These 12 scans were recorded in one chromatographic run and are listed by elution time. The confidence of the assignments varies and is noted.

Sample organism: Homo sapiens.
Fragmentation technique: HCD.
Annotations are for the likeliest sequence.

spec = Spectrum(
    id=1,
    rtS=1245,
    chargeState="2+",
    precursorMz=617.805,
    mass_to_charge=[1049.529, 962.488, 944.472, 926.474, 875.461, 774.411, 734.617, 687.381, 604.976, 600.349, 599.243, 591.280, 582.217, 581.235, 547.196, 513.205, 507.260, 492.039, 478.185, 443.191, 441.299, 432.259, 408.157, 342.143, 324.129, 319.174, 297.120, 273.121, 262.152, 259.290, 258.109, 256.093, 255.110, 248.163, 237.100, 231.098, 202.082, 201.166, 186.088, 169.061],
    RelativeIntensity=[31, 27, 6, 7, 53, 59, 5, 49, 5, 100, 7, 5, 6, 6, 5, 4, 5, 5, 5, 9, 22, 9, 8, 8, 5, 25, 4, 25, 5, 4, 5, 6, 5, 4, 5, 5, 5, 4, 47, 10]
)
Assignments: 169.061 is b2-NH3, 186.088 is b2, 202.082 is internal NS, 255.110 is b3-H2O, 256.093 is b3-NH3, 262.152 is y2, 273.121 is b3, 319.174 is y3, 342.143 is b4-H2O, 432.259 is y4, 443.191 is b5-H2O, 600.349 is y6, 687.381 is y7, 774.411 is y8, 875.461 is y9, 962.488 is y10, 1049.529 is y11
Peptide: ANSSTSSPALGSR (confidence 99%)
PTMs: none
Chemical formula: C48H83N17O21
Protein's organism: Homo sapiens

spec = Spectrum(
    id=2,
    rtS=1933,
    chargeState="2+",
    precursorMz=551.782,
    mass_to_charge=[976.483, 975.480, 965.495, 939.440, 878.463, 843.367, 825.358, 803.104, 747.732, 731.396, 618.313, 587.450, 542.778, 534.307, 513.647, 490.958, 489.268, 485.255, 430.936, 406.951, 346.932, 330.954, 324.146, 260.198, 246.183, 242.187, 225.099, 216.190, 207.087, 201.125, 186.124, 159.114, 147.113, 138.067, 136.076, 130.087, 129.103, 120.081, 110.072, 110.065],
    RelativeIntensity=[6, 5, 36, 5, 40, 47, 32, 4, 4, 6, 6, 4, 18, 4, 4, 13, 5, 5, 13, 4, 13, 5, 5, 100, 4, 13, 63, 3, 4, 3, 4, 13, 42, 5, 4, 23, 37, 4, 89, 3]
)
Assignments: 110.072 is H immonium, 120.081 is F immonium, 129.103 is y1-H2O, 130.087 is y1-NH3, 147.113 is y1, 207.087 is b2-H2O, 225.099 is b2, 242.187 is y2-H2O, 260.198 is y2, 485.255 is b4, 489.268 is y4, 542.778 is prec-H2O(2+), 618.313 is y5, 731.396 is y6, 825.358 is b7-H2O, 843.367 is b7, 878.463 is y7, 965.495 is y8
Peptide: HSFLENDLK (confidence 99%)
PTMs: none
Chemical formula: C49H75N13O16
Protein's organism: Homo sapiens

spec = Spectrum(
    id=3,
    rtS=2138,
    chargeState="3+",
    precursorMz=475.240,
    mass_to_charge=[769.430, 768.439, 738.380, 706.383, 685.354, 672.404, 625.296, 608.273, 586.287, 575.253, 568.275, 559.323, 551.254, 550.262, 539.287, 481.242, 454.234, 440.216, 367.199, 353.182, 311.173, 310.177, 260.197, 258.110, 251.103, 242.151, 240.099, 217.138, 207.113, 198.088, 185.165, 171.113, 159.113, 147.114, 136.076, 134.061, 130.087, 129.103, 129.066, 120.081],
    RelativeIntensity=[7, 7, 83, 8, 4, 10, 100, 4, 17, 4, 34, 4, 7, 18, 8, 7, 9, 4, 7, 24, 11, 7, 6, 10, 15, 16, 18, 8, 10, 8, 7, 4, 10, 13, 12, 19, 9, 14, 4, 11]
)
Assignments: 129.103 is y1-H2O, 130.087 is y1-NH3, 136.076 is Y immonium, 147.114 is y1, 171.113 is internal LG, 240.099 is b2-H2O, 242.151 is internal QL, 258.110 is b2, 310.177 is y2, 353.182 is b3-H2O, 367.199 is y3, 454.234 is y4, 481.242 is b4-H2O, 550.262 is y5-H2O, 551.254 is y5-NH3, 568.275 is y5, 586.287 is b5, 608.273 is y6-NH3, 625.296 is y6, 685.354 is b6, 738.380 is y7
Peptide: EQLQSVLGNSGYK isolated at M+1 (confidence 80%); EQLQ[+0.9840]SVLGNSGYK (confidence 10%)
Protein's organism: Homo sapiens

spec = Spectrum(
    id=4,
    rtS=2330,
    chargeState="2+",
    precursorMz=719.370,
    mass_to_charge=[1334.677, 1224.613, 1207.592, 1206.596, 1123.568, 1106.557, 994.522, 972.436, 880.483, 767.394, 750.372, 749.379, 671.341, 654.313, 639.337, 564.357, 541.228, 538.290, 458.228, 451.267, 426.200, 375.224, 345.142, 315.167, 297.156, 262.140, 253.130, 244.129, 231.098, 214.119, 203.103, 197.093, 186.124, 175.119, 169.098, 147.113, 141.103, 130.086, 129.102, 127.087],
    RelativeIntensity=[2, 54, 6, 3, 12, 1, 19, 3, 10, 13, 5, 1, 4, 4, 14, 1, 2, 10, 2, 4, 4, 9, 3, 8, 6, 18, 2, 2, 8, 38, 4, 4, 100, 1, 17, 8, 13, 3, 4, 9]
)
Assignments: 129.102 is y1-H2O, 130.086 is y1-NH3, 147.113 is y1, 186.124 is a2, 197.093 is b2-NH3, 203.103 is internal TE-CO, 214.119 is b2, 231.098 is internal TE, 244.129 is y2-H2O, 262.140 is y2, 297.156 is b3-H2O, 315.167 is b3, 345.142 is internal TEN, 375.224 is y3, 426.200 is b4-H2O, 458.228 is internal TENL, 538.290 is y4, 541.228 is b5-NH3, 639.337 is y5, 654.313 is b6-NH3, 671.341 is b6, 749.379 is y6-H2O, 750.372 is y6-NH3, 767.394 is y6, 880.483 is y7, 994.522 is y8, 1123.568 is y9, 1206.596 is y10-H2O, 1207.592 is y10-NH3, 1224.613 is y10
Peptide: NVTENLQTYIDK (confidence 90%)
PTMs: none
Chemical formula: C62H100N16O23
Protein's organism: Homo sapiens

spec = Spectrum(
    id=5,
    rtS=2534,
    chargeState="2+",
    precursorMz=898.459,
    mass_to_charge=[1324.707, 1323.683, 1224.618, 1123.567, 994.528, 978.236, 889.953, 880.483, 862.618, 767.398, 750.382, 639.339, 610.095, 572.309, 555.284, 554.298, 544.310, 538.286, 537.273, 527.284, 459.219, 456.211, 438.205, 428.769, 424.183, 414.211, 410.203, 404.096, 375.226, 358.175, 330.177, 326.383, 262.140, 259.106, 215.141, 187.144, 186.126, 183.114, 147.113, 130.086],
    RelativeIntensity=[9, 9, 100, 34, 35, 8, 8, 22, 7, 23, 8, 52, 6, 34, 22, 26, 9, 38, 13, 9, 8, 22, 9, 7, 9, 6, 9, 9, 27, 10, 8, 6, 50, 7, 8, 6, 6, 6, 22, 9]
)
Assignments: 130.086 is y1-NH3, 147.113 is y1, 187.144 is a2, 215.141 is b2, 259.106 is internal SGN, 262.140 is y2, 358.175 is internal SGNV, 375.226 is y3, 456.211 is b5-NH3, 538.286 is y4, 544.310 is a6, 554.298 is b6-H2O, 555.284 is b6-NH3, 572.309 is b6, 639.339 is y5, 750.382 is y6-NH3, 767.398 is y6, 880.483 is y7, 889.953 is prec-NH3(2+), 994.528 is y8, 1123.567 is y9, 1224.618 is y10, 1323.683 is y11
Peptide: LTSGNVTENLQTYIDK (confidence 99%)
PTMs: none
Chemical formula: C77H126N20O29
Protein's organism: Homo sapiens

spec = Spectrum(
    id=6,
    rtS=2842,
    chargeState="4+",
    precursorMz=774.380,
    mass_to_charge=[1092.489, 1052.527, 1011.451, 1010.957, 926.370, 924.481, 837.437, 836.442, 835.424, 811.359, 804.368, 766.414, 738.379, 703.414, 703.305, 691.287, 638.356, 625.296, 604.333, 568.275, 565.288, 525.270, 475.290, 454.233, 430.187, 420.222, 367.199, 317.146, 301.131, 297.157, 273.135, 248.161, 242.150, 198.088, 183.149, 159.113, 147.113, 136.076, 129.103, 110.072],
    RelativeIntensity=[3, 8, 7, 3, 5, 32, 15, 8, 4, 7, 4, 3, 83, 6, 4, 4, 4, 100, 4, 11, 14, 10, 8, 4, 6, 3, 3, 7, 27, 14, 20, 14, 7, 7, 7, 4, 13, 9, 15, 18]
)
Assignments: 129.103 is y1-H2O, 136.076 is Y immonium, 147.113 is y1, 242.150 is internal QL, 367.199 is y3, 454.233 is y4, 525.270 is internal PIGEQ, 568.275 is y5, 625.296 is y6, 638.356 is internal PIGEQL, 738.379 is y7, 836.442 is y16-H2O(2+), 924.481 is y9
Peptide: [+43.0058]-M[+15.9949]VRC[+57.0215]QQRNC[+57.0215]IPIGEQLQSVLGNSGYK (confidence 90%)
PTMs: carbamylation on the N-terminus, oxidation on M1, carbamidomethylation on C4 and carbamidomethylation on C9
Chemical formula: C127H212N42O42S3
Protein's organism: Homo sapiens

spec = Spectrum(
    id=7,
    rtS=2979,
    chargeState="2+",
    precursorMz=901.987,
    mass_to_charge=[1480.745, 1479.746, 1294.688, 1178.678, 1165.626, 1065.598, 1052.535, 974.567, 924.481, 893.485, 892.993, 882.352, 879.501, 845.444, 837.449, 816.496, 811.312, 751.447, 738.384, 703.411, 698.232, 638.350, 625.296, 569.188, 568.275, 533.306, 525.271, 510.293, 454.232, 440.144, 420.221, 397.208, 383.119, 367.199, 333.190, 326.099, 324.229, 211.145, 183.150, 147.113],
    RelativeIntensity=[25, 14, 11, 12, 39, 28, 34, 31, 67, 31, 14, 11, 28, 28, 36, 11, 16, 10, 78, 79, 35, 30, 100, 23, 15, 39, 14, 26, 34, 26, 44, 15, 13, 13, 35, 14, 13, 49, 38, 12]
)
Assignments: 147.113 is y1, 183.150 is a2, 211.145 is b2, 324.229 is b3, 367.199 is y3, 397.208 is internal PIGE, 454.232 is y4, 510.293 is b5, 525.271 is internal PIGEQ, 568.275 is y5, 625.296 is y6, 638.350 is b6, 738.384 is y7, 751.447 is b7, 837.449 is y8, 845.444 is y16(2+), 879.501 is b8, 892.993 is prec-H2O(2+), 893.485 is prec-NH3(2+), 924.481 is y9, 1052.535 is y10, 1065.598 is b10, 1165.626 is y11, 1178.678 is b11, 1479.746 is y14, 1480.745 is y14+i
Peptide: IPIGEQLQSVLGNSGYK (confidence 99%)
PTMs: none
Chemical formula: C80H131N21O26
Protein's organism: Homo sapiens

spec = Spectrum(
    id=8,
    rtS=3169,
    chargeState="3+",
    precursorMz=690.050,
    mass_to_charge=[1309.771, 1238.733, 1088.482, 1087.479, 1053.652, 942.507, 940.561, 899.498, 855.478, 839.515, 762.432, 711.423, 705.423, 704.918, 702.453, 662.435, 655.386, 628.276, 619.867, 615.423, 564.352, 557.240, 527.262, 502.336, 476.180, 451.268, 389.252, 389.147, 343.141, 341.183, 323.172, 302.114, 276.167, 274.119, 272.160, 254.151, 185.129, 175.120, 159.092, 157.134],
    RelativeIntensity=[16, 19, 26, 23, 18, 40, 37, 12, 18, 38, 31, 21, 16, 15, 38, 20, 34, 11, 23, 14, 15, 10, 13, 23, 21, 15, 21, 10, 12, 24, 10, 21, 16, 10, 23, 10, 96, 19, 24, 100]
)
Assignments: 157.134 is a2, 159.092 is W immonium, 175.120 is y1, 185.129 is b2, 254.151 is b3-H2O, 272.160 is b3, 274.119 is internal SW, 276.167 is y2, 302.114 is internal WD, 341.183 is b4-H2O, 389.147 is internal SWD, 389.252 is y3, 451.268 is internal HSLL, 476.180 is internal SSWD, 502.336 is y4, 527.262 is b5-H2O, 615.423 is y5, 619.867 is y12(2+), 655.386 is y13(2+), 702.453 is y6, 704.918 is y14(2+), 705.423 is y14(2+)+i, 762.432 is y15(2+), 839.515 is y7, 855.478 is y16(2+), 940.561 is y8, 942.507 is y18(2+), 1053.652 is y9, 1238.733 is y12, 1309.771 is y13
Peptide: LASSWDVAGGALTHSLLLTR (confidence 90%)
PTMs: none
Chemical formula: C92H150N26O28
Protein's organism: Homo sapiens

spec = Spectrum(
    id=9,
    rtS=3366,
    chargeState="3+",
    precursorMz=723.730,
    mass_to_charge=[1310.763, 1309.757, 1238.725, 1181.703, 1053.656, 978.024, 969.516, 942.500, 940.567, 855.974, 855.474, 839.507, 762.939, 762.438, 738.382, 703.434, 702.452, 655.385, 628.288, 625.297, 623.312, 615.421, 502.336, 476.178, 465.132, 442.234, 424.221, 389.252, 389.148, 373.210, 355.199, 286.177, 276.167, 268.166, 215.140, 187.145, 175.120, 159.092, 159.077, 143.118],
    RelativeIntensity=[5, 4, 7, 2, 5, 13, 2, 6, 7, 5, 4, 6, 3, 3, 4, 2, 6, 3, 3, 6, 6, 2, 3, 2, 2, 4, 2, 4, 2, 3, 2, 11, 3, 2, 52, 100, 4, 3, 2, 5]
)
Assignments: 159.077 is internal AS, 159.092 is W immonium, 175.120 is y1, 187.145 is a2, 215.140 is b2, 268.166 is b3-H2O, 276.167 is y2, 286.177 is b3, 355.199 is b4-H2O, 373.210 is b4, 389.148 is internal SWD, 389.252 is y3, 442.234 is b5-H2O, 476.178 is internal SSWD, 502.336 is y4, 615.421 is y5, 655.385 is y13(2+), 702.452 is y6, 762.438 is y15(2+), 762.939 is y15(2+)+i, 839.507 is y7, 855.474 is y16(2+), 855.974 is y16(2+)+i, 940.567 is y8, 942.500 is y18(2+), 969.516 is y19-NH3(2+), 978.024 is y19(2+), 1181.703 is y11, 1238.725 is y12, 1309.757 is y13, 1310.763 is y13+i
Peptide: TLASSWDVAGGALTHSLLLTR (confidence 99%)
PTMs: none
Chemical formula: C96H157N27O30
Protein's organism: Homo sapiens

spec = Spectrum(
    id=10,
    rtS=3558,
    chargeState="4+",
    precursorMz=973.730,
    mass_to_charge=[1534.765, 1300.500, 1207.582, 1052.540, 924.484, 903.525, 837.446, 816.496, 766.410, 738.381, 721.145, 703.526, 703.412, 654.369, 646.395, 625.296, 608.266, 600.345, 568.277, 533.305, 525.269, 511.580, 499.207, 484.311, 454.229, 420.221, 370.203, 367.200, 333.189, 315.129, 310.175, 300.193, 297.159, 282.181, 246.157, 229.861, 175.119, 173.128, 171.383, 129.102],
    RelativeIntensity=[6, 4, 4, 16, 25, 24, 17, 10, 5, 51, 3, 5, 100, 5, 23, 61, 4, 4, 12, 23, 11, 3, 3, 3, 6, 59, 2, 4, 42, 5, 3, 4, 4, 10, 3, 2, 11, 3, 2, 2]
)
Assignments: 129.102 is y1-H2O, 282.181 is internal SVL-H2O, 300.193 is internal SVL, 310.175 is y2, 315.129 is internal GEQ, 367.200 is y3, 454.229 is y4, 525.269 is internal PIGEQ, 568.277 is y5, 608.266 is y6-NH3, 625.296 is y6, 738.381 is y7, 837.446 is y8, 924.484 is y9, 1052.540 is y10
Peptide: PGAQQLM[+15.9949]DMVRC[+57.0215]QQRNC[+57.0215]IPIGEQLQSVLGNSGYK (confidence 55%); PGAQQLMDM[+15.9949]VRC[+57.0215]QQRNC[+57.0215]IPIGEQLQSVLGNSGYK (confidence 35%)
Protein's organism: Homo sapiens

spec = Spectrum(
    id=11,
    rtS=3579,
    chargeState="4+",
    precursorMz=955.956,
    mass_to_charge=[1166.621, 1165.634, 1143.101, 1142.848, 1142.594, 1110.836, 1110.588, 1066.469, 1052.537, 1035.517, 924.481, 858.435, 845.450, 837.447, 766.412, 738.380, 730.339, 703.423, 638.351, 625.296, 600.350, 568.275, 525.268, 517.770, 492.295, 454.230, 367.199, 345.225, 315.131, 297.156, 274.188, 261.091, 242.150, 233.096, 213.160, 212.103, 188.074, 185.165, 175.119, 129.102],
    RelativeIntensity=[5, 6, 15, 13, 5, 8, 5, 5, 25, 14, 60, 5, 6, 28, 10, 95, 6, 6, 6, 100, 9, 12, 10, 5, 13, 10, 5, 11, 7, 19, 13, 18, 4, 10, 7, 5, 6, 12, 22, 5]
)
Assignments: 129.102 is y1-H2O, 185.165 is internal VL-CO, 213.160 is internal VL, 242.150 is internal QL, 315.131 is internal GEQ, 367.199 is y3, 454.230 is y4, 517.770 is y10-H2O(2+), 525.268 is internal PIGEQ, 568.275 is y5, 625.296 is y6, 638.351 is internal PIGEQL, 738.380 is y7, 837.447 is y8, 845.450 is y16(2+), 924.481 is y9, 1035.517 is y10-NH3, 1052.537 is y10, 1165.634 is y11
Peptide: [+42.0106]-GAQQLMDMVRC[+57.0215]QQRNC[+57.0215]IPIGEQLQSVLGNSGYK (confidence 90%)
PTMs: acetylation on the N-terminus, carbamidomethylation on C11 and carbamidomethylation on C16
Chemical formula: C158H262N50O52S4
Protein's organism: Homo sapiens

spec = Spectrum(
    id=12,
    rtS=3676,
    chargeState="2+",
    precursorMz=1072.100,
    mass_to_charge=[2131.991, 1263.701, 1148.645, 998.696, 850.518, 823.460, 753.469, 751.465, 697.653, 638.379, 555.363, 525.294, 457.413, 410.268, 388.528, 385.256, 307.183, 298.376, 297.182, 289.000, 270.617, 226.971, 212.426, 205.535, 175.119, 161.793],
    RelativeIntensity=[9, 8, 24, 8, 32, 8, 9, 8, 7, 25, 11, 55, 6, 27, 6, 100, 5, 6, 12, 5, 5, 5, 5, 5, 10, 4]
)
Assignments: 175.119 is y1, 385.256 is y3, 555.363 is y5, 753.469 is y7, 850.518 is y8, 1148.645 is y11
Peptide: ALLLDLLQN[+0.9840]PNSPPTGIPLR (confidence 45%); ALLLDLLQ[+0.9840]NPNSPPTGIPLR (confidence 30%); ALLLDLLQNPNSPPTGIPLR isolated at M+1 (confidence 15%)
Protein's organism: Homo sapiens